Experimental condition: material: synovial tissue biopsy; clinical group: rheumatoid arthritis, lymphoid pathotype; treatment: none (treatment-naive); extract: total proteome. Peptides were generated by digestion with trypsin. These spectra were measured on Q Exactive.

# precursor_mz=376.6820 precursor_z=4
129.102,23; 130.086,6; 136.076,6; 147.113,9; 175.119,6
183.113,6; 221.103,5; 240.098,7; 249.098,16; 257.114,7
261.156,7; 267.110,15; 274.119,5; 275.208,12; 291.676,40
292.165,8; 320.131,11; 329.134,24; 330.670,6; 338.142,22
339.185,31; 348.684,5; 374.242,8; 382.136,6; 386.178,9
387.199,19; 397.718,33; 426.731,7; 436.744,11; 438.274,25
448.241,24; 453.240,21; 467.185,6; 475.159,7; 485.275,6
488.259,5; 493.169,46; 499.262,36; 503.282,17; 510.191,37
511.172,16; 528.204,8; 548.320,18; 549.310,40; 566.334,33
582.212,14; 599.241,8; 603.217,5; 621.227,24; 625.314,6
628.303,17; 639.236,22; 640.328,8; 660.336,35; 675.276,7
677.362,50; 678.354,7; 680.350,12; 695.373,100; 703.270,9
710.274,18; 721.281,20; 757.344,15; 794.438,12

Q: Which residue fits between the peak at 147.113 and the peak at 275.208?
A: The peaks are 128.095 apart, matching lysine (K) with residue mass 128.095.

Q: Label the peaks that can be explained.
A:
mz,ion
147.113,y1+ +K
275.208,y2+ +K
438.274,y3+ +Y
566.334,y4+ +Q
695.373,y5+ +E
794.438,y6+ +V
397.718,y6++
338.142,b3+ +AQ(deam)H
467.185,b4+ +E
582.212,b5+ +D
710.274,b6+ +Q
129.102,y1-H2O+
130.086,y1-NH3+
548.320,y4-H2O+
549.310,y4-NH3+
677.362,y5-H2O+
678.354,y5-NH3+
339.185,y5-H2O++
453.240,y7-NH3++
320.131,b3-H2O+
267.110,int Q(deam)H
292.165,int YK
382.136,int HED
510.191,int HEDQ
136.076,immonium Y

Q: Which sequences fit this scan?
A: AQ(deam)HEDQVEQYKK
Certainty: fairly high